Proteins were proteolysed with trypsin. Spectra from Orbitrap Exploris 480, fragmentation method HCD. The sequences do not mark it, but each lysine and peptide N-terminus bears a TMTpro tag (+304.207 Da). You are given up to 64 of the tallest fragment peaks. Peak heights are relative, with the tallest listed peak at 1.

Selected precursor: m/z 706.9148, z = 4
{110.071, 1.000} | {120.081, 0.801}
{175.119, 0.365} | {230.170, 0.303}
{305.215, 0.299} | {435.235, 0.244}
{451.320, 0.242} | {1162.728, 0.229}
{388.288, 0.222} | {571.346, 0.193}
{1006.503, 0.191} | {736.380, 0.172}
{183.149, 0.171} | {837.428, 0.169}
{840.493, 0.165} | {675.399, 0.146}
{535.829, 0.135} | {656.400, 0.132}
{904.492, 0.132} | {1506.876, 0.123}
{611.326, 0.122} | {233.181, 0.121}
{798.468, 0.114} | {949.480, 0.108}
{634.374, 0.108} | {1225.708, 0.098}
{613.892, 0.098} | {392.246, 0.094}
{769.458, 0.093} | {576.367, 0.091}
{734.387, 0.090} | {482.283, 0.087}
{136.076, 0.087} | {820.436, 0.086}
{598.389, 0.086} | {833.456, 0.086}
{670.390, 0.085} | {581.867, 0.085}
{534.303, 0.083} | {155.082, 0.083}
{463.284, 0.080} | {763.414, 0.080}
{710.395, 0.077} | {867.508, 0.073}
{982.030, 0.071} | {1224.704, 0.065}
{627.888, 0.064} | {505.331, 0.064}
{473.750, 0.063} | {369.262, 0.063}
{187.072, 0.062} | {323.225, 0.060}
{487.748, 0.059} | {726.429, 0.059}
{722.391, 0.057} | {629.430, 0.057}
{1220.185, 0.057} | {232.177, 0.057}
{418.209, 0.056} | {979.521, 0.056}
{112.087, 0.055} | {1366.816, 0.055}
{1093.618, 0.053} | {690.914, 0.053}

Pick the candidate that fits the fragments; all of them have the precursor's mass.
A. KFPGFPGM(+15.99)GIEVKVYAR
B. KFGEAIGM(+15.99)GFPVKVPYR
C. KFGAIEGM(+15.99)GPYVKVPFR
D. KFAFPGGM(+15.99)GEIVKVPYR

Choice B, KFGEAIGM(+15.99)GFPVKVPYR. b and y ion matches: 2 for A, 11 for B, 5 for C and 4 for D.

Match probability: 99%
Fragment ions: [(112.087, "immonium R-NH3"), (120.081, "immonium F"), (136.076, "immonium Y"), (175.119, "y1"), (305.215, "intact tag"), (369.262, "b1++"), (418.209, "y3-NH3"), (435.235, "y3"), (534.303, "y4"), (535.829, "b4++"), (571.346, "b5++"), (581.867, "y7++"), (627.888, "b6++"), (629.430, "int. PVK"), (656.400, "b7++"), (675.399, "y9-NH3++"), (690.914, "p-CH4SO++++"), (1162.728, "y7"), (1366.816, "y9"), (1506.876, "y11-CH4SO")]